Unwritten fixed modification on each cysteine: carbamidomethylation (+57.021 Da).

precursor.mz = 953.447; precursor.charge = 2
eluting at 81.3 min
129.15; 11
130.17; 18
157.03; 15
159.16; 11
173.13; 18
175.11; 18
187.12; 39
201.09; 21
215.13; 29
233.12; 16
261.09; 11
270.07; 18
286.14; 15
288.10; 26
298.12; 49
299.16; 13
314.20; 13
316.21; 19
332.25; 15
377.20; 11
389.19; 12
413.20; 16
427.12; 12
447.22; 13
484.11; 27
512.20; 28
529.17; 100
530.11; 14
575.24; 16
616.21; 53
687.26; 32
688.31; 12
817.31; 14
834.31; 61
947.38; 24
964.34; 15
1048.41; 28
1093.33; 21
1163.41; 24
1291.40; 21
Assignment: EWEGLQDTIFASPPCR
How sure: 99%
Mods: only the fixed ones; Formula: C84H124N22O27S; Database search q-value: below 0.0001
Identified fragments:
175.11 y1
529.17 y4
616.21 y5
687.26 y6
834.31 y7
947.38 y8
1048.41 y9
1163.41 y10
1291.40 y11
316.21 b2
157.03 y1-18
512.20 y4-17
817.31 y7-17
298.12 b2-18
427.12 b3-18
484.11 b4-18
288.10 a2
159.16 imm W
530.11 y4 13C
688.31 y6 13C

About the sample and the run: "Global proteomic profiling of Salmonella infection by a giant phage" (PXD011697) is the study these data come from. This one is from Salmonella phage SPN3US. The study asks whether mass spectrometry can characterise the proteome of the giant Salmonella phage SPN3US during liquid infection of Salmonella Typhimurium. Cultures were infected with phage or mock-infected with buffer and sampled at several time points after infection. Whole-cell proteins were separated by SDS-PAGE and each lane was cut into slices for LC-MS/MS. The sample: material: cells; medium: M9CA medium with glucose. Protease for the digest: trypsin. Spectra from Orbitrap Fusion Lumos. Fragments were measured at unit resolution, so match them within 0.5 m/z.